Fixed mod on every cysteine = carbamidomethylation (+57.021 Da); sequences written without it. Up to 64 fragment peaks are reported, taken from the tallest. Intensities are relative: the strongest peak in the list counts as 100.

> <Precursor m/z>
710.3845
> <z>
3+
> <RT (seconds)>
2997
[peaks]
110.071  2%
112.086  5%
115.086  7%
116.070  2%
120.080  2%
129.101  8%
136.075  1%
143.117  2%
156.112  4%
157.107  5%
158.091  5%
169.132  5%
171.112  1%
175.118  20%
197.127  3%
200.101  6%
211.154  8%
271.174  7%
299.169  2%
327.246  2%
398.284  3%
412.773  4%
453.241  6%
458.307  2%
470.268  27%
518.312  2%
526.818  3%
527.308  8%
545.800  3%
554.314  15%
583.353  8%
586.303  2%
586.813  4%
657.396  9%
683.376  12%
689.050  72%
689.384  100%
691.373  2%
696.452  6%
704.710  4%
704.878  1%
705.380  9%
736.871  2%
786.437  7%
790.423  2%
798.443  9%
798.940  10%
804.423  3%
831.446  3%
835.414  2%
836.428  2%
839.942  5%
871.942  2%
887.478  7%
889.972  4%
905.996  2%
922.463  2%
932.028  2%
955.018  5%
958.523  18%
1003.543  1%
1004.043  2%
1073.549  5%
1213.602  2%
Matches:
#1 RVVDLIRGM(ox)DATEAQAVLR (99%)
Monoisotopic mass: 2128.1423 Da | Error: -5.0 ppm | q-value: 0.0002 | Protein match: Large ribosomal subunit protein uL22 (rplV, Q9L0D5) | Position in protein: 19-37 | Protein's organism: Streptomyces coelicolor
Ion assignments: 689.384 (p-CH4SO^3+ M+1), 689.050 (p-CH4SO^3+), 470.268 (b4), 175.118 (y1), 958.523 (y9), 657.396 (y6), 583.353 (b5), 786.437 (y7), 887.478 (y8), 271.174 (y2-NH3), 453.241 (b4-NH3), 158.091 (y1-NH3), 157.107 (y1-H2O), 112.086 (imm R-NH3), 1073.549 (y10), 704.710 (p-NH3^3+), 299.169 (int QAV), 1213.602 (y12-CH4SO), 871.942 (b16^2+), 120.080 (b2-NH3^2+), 458.307 (y4), 327.246 (a3), 836.428 (b15^2+), 586.303 (b10^2+), 736.871 (b13^2+)

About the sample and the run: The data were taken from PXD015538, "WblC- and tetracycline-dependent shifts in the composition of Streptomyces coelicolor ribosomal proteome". Material from Streptomyces coelicolor A3(2) was analysed. The sample: strain: A3(2); material: 70S ribosome fraction; genotype: wild type; treatment: untreated. Peptides were produced with trypsin as the protease. Instrument used: Q Exactive. Fragmentation used: HCD.